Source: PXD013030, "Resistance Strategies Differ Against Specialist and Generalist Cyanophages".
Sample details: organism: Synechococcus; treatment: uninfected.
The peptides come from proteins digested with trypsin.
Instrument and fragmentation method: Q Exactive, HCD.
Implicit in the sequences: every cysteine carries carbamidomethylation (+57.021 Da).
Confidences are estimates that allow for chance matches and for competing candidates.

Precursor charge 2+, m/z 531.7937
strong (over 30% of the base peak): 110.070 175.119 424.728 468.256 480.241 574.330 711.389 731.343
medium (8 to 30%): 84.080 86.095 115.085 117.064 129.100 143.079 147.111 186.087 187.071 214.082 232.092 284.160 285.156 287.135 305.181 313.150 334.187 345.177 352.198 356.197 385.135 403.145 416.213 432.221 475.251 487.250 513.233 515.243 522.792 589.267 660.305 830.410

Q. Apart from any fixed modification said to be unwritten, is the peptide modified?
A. Negative.

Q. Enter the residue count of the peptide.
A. The peptide is 9 residues long.

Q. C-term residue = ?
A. Arginine, symbol R.

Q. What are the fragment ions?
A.
175.119,y1 +R
574.330,y5
711.389,y6 +H
356.197,y6^2
424.728,y7^2 +H
475.251,y8^2 +T
352.198,b3 +LTH
416.213,y7-NH3^2
334.187,b3-H2O
522.792,p-H2O^2
86.095,L/I immonium
110.070,H immonium

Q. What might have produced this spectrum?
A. LTHHNLATR
Confidence: 0.99
Other candidates: none in contention

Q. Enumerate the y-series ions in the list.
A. y1, y5, y6, y7 and y8.

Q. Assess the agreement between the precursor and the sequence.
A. The m/z calculates to 531.7938, so the error is -0.2 ppm.

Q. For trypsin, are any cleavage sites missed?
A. No missed cleavages.

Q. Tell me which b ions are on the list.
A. b3.